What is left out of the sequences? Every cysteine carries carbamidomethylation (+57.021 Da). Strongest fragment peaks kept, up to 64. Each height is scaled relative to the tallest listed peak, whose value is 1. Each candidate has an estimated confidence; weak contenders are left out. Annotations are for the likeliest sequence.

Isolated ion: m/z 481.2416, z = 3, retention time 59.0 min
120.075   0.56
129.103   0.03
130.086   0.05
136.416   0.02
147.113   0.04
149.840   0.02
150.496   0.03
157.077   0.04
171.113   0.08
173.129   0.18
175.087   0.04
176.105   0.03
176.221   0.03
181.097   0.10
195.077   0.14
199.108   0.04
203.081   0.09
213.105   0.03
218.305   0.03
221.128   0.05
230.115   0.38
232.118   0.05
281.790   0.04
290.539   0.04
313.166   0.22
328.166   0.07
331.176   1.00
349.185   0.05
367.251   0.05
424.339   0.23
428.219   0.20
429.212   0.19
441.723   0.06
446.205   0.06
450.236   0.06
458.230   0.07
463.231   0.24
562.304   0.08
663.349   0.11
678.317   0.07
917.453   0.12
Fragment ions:
147.113: y1
349.185: y2
463.231: y3
232.118: y3++
562.304: y4
663.349: y5
230.115: b2
428.219: b4
129.103: y1-H2O
130.086: y1-NH3
331.176: y2-H2O
446.205: y3-NH3
Assignment: TQPTFGFTVNW(ox)K
Reliability: 0.90
Modified residues: oxidation on W11; Chemical formula: C68H96N16O19; Precursor error: -0.6 ppm; Source protein: Avidin (AVD, P02701); Position in protein: 84-95; Species: Gallus gallus; Precursor neutral mass: 1440.703 Da

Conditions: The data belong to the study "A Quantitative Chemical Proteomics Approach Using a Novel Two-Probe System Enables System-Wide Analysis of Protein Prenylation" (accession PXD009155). Organisms in this study: Homo sapiens and Mus musculus. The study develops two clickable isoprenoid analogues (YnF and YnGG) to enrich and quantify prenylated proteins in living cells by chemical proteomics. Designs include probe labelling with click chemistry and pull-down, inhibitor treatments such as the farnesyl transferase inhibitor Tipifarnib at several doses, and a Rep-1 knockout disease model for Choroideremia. The protease here was trypsin. The instrument in this experiment was Q Exactive.